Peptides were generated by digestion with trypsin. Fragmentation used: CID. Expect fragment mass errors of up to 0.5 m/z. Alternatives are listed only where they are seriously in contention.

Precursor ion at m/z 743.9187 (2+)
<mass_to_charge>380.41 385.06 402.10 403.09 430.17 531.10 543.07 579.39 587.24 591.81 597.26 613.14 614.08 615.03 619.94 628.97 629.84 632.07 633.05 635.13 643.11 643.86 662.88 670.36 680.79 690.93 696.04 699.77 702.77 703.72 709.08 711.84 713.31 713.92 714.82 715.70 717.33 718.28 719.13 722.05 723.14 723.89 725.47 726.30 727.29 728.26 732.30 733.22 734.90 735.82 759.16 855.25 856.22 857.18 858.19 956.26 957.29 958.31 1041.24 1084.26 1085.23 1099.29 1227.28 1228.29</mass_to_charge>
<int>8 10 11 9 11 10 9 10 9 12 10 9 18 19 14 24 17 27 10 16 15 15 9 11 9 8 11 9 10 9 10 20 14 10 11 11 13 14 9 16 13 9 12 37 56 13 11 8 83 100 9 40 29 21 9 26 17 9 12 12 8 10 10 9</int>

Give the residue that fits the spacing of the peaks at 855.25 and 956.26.
Here the gap is 101.01, a match for threonine (T) with its residue mass of 101.05.

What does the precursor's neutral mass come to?
It is 1485.823 Da, since (m/z − 1.00728) × 2 gives that value.

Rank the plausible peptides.
MVTAQTPTNIAVIK
Probability correct: 99%

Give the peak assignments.
b4-H2O = 385.06; y4 = 430.17; b5 = 531.10; y5 = 543.07; b6-H2O = 614.08; b6-NH3 = 615.03; b6 = 632.07; b6 isotope = 633.05; p-H2O++ = 734.90; p-NH3++ = 735.82; y8 = 855.25; y9 = 956.26; y9 isotope = 957.29; y10 = 1084.26; y10 isotope = 1085.23; b12 = 1227.28; b12 isotope = 1228.29

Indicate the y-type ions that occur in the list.
y4, y5, y8, y9 and y10.

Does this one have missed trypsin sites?
None.